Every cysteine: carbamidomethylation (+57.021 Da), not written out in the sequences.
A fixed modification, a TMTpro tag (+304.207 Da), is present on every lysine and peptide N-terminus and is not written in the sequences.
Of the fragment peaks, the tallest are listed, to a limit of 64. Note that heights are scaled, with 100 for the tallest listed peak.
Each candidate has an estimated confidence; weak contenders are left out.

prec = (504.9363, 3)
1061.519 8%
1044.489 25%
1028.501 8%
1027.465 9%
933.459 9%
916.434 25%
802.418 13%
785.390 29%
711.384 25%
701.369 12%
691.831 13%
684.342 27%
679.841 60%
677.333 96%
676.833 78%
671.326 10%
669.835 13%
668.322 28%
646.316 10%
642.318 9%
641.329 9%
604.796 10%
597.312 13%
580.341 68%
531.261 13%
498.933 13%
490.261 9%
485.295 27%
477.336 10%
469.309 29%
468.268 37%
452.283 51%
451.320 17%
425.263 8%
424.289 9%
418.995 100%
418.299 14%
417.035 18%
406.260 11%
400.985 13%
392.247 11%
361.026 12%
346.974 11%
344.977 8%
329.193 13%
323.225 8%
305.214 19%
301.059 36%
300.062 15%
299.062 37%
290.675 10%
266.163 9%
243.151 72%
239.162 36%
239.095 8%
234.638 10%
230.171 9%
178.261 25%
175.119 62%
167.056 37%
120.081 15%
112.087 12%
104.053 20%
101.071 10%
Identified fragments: 175.119 -> y1 | 485.295 -> y4 | 243.151 -> y4(2+) | 701.369 -> y6 | 802.418 -> y7 | 933.459 -> y8 | 1061.519 -> y9 | 531.261 -> y9(2+) | 452.283 -> b1 | 580.341 -> b2 | 711.384 -> b3 | 1028.501 -> b6 | 468.268 -> y4-NH3 | 234.638 -> y4-NH3(2+) | 597.312 -> y5-NH3 | 684.342 -> y6-NH3 | 785.390 -> y7-NH3 | 916.434 -> y8-NH3 | 1044.489 -> y9-NH3 | 424.289 -> a1 | 498.933 -> parent-H2O(3+) | 101.071 -> Q immonium | 104.053 -> M immonium | 112.087 -> R-NH3 immonium | 120.081 -> F immonium | 305.214 -> cleaved tag
Leading candidate: FQMTSEGPRR
Confidence: 99%
Theoretical neutral mass: 1511.7839 Da | Intensity explained: 42% | Backbone bonds with an ion: 6 of 9 | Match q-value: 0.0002 | Protein match: Obscurin (Obscn, A2AAJ9) | Residues: 2287-2296 | Organism: Mus musculus | Observed mass: 1511.787 Da

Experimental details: Organism: Mus musculus. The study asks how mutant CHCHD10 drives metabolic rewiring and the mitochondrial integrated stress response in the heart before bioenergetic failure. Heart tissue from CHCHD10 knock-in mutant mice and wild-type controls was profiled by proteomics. Sample details: material: heart. Protease for the digest: trypsin. Instrument and fragmentation method: Orbitrap Fusion Lumos, HCD.